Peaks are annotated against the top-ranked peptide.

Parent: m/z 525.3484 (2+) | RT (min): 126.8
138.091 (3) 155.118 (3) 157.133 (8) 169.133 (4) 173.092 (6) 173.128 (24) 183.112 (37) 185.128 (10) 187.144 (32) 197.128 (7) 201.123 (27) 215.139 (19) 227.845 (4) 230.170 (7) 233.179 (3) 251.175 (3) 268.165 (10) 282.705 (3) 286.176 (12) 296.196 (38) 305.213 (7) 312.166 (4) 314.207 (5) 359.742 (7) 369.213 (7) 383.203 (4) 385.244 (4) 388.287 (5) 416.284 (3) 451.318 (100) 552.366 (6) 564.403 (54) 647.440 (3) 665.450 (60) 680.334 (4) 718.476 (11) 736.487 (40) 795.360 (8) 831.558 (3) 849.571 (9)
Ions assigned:
| m/z | ion |
|---|---|
| 157.133 | internal LA-CO |
| 173.092 | internal AT |
| 173.128 | a2 |
| 183.112 | b2-H2O |
| 185.128 | internal LA |
| 187.144 | internal TL-CO |
| 197.128 | internal TL-H2O |
| 201.123 | b2 |
| 215.139 | internal TL |
| 268.165 | internal TLA-H2O |
| 286.176 | internal TLA |
| 296.196 | b3-H2O |
| 305.213 | cleaved tag |
| 314.207 | b3 |
| 359.742 | y4-H2O²⁺ |
| 385.244 | b4 |
| 416.284 | y5-H2O²⁺ |
| 451.318 | y1 |
| 564.403 | y2 |
| 647.440 | y3-H2O |
| 665.450 | y3 |
| 718.476 | y4-H2O |
| 736.487 | y4 |
| 831.558 | y5-H2O |
| 849.571 | y5 |
Top hit: VTLATLK[+304.2071] (0.99)
Modifications: a TMTpro tag on K7; Error: +0.5 ppm; Explained intensity: 89%; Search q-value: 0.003; Observed mass: 1048.682 Da; Order taken from the database: V1-T2

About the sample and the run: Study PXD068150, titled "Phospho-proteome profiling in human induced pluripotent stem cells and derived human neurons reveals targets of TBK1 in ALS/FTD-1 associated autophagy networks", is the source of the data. Sample from Homo sapiens. The sample: method: TMTpro 18-plex, Orbitrap HCD MS2. Proteins were subjected to digestion with trypsin. The experiment used HCD for fragmentation.